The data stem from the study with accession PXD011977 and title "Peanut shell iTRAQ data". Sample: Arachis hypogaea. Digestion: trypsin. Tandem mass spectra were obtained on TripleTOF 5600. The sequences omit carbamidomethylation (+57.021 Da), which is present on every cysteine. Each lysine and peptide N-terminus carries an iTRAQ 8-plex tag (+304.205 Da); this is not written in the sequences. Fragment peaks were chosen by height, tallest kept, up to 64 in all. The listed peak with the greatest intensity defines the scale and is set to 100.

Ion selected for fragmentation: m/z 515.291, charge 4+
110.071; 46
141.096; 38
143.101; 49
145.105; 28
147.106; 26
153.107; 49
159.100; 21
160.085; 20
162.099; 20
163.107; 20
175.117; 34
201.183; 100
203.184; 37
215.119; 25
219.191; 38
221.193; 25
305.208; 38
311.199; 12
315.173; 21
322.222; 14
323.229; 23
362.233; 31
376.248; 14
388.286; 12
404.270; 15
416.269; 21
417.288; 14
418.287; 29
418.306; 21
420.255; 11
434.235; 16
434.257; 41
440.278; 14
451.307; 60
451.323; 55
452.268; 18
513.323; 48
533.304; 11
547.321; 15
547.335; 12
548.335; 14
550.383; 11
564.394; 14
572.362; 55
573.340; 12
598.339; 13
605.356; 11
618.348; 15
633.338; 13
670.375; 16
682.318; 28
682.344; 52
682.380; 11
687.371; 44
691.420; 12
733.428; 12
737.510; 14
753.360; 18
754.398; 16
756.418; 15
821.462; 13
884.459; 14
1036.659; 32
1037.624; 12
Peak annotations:
y1	175.117
y4	416.269
y6	572.362
y7	687.371
b3	682.344
b4	753.360
Plausible peptides:
- FDDAVSKN[Deamidated]GVGLAR (confidence 0.35)